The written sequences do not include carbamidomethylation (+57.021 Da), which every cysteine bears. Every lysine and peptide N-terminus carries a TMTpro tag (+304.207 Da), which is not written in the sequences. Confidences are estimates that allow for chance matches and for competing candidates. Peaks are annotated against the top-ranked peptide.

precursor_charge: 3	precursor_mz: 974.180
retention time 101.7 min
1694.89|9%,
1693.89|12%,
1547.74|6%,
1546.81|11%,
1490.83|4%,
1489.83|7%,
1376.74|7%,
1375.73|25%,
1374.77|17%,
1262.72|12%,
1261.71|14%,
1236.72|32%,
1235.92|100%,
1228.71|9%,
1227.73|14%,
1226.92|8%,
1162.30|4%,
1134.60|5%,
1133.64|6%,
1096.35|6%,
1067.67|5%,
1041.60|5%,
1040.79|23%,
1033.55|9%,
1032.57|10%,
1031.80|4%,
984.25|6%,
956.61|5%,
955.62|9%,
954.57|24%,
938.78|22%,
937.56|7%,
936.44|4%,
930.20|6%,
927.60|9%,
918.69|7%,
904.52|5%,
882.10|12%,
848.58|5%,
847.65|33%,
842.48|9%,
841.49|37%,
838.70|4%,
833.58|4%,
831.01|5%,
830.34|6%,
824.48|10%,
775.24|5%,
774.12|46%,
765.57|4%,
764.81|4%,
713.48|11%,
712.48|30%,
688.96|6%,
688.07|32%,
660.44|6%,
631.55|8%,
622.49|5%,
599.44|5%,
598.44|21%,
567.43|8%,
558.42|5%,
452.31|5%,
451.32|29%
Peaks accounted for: 451.32 is y1; 598.44 is y2; 712.48 is y3; 841.49 is y4; 954.57 is y5; 1067.67 is y6; 1227.73 is y7; 1374.77 is y8; 688.07 is y8++; 660.44 is b3; 904.52 is b5; 1375.73 is b9; 1489.83 is b10; 1546.81 is b11; 774.12 is b11++; 1693.89 is b12; 847.65 is b12++; 927.60 is b13++; 984.25 is b14++; 1040.79 is b15++; 1162.30 is b17++; 1235.92 is b18++; 824.48 is y4-NH3; 937.56 is y5-NH3; 452.31 is y1 13C; 599.44 is y2 13C; 713.48 is y3 13C; 842.48 is y4 13C; 955.62 is y5 13C; 1228.71 is y7 13C; 1376.74 is b9 13C; 1490.83 is b10 13C; 1547.74 is b11 13C; 1694.89 is b12 13C
Hits:
  LLEN[Deamidated]EETQINGFCIIENFK: 80%
  LLENEETQIN[Deamidated]GFCIIENFK: 15%
Observed mass: 2919.518 Da

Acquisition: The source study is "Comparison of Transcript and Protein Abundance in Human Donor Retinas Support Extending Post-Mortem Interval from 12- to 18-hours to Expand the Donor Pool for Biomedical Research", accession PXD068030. Species: Homo sapiens. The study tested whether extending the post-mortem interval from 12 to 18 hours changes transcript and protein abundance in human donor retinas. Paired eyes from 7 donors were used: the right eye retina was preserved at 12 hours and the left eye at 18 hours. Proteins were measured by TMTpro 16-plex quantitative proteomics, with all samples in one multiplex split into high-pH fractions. Experimental condition: material: retina (macular punch inferior to fovea); mixed in multiplex: post-mortem interval 12 h and 18 h, 7 donors; fraction: high pH fraction 27% acetonitrile. The enzyme used for digestion was trypsin. The instrument was Orbitrap Eclipse, and the fragmentation method was CID. Fragment tolerance: 0.5 m/z.